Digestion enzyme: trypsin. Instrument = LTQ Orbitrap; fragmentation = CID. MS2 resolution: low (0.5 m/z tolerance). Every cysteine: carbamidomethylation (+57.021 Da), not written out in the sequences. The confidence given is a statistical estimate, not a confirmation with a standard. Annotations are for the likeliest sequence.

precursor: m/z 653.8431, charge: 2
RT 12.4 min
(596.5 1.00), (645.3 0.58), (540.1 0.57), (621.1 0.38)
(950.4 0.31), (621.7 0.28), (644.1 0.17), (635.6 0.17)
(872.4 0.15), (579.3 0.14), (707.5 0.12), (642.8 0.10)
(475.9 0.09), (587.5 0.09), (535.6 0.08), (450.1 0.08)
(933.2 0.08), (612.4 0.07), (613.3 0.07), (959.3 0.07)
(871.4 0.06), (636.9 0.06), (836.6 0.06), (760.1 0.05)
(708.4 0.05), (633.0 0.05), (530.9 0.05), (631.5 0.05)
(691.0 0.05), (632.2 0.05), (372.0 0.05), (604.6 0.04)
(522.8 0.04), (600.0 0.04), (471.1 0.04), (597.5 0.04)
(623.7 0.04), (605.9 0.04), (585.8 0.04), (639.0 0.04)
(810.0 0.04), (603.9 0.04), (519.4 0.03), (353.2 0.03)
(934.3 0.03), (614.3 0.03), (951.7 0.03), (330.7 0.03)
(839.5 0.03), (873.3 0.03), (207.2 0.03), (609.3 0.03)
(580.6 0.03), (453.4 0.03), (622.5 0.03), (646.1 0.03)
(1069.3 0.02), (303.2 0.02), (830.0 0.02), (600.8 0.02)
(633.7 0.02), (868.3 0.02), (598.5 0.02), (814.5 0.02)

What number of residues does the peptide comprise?
The peptide is 10 residues long.

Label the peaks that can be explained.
[(303.2, "y2"), (450.1, "y3"), (453.4, "b4-H2O"), (475.9, "y7++"), (540.1, "y8++"), (579.3, "y4"), (587.5, "y9-H2O++"), (596.5, "y9++"), (645.3, "p-H2O++"), (707.5, "y5"), (708.4, "y5 M+1"), (839.5, "b7-H2O"), (950.4, "y7")]

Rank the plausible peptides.
DIKNEKEFQR
Posterior probability: 0.99
Lower-ranked matches: none in contention

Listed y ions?
y2, y3, y4, y5, y7, y8 and y9.